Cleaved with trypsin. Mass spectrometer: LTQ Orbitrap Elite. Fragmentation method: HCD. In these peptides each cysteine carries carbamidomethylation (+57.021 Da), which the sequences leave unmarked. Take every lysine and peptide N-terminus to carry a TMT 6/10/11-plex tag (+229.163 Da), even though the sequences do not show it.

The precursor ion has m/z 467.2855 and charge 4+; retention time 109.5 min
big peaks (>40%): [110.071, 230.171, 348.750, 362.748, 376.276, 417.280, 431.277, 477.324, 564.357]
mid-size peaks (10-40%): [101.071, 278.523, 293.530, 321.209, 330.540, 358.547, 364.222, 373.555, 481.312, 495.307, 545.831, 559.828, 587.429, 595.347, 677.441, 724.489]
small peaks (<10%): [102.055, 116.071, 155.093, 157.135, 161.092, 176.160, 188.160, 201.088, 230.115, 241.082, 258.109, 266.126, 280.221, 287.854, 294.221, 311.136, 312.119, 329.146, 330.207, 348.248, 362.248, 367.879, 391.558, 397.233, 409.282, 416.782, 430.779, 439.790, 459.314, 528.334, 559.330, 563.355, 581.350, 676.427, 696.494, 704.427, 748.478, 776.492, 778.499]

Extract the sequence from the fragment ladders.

The precursor's neutral mass is 1865.113 Da, given m/z 467.2855 and charge 4+.

We read the y series from the C-terminus, starting from water plus a proton (19.018):
y1 376.276: +357.258 = K(+229.16)
y2 477.324: +101.048 = T
y3 564.357: +87.033 = S
y4 677.441: +113.084 = L/I
y5 748.478: +71.037 = A
What remains between the final y ion and the whole peptide (MH+)? 1117.64 = a gap (residues unknown)

b series, read from the N-terminus, beginning at a proton (1.007):
b1 587.429: +586.422 = K(+229.16) with the terminal +229.16
b2 724.489: +137.060 = H

Between the cleavages of b 724.489 and y 748.478, by the precursor mass: 394.16 = a gap (residues unknown)

What the steps support is KH(394.16 Da)ALSTK; they leave the rest open. L = Leu or Ile.

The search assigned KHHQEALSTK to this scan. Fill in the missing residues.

394.16: HQE, 394.160 by calculation
Calculated mass 1865.109 Da; observed 1865.113 Da.

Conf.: 99%
Peak identities:
ion	m/z
b3^2	431.277
b2^2	362.748
y3	564.357
immonium H	110.071
y1	376.276
y2	477.324
tag ion	230.171
b5^2	559.828
b4^3	330.540
immonium Q	101.071
b4^2	495.307
b5^3	373.555
y4	677.441
b1	587.429
b2	724.489
b6^2	595.347
b1^2	294.221
immonium E	102.055
b6^3	397.233
int HQ	266.126
y5	748.478
int QE	258.109
b3^3	287.854
int QE-CO	230.115
a2	696.494
int EA	201.088
y2-H2O	459.314
int QEA	329.146
int QEA-H2O	311.136